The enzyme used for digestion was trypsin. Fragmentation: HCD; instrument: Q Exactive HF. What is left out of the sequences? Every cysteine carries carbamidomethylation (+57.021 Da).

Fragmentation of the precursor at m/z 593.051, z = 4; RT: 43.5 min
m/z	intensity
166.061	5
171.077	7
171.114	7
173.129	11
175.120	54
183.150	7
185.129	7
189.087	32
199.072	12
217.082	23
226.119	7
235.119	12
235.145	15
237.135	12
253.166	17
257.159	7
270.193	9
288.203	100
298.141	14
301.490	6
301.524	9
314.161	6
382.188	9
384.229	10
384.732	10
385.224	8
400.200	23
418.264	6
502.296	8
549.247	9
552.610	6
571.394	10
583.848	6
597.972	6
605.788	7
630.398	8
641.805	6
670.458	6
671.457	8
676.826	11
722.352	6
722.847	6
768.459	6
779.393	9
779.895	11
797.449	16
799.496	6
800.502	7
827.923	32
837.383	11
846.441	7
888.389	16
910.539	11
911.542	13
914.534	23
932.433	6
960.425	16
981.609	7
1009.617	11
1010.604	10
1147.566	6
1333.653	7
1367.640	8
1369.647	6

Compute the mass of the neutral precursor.
2368.175 Da, calculated as (m/z − 1.00728) × 4.

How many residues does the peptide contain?
19 residues in total.

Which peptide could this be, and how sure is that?
DTVYVHPPQWYTDHKVDLR - confident

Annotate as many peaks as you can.
y1 at 175.120 | a2 at 189.087 | b2-H2O at 199.072 | b2 at 217.082 | internal PQ at 226.119 | internal HP at 235.119 | internal VH at 237.135 | y2 at 288.203 | b3-H2O at 298.141 | y6²⁺ at 384.229 | y3-H2O at 385.224 | internal YVH at 400.200 | y4 at 502.296 | y14³⁺ at 597.972 | y5 at 630.398 | y11-NH3²⁺ at 722.352 | y12²⁺ at 779.393 | y12²⁺+i at 779.895 | y13²⁺ at 827.923 | b11-NH3 at 1369.647
Probably mixed in: IRDEVLALVR/2 at m/z 592.36, with b2 at 270.193 | y5 at 571.394 | y6 at 670.458 | b7 at 797.449 | b8 at 910.539 | y8 at 914.534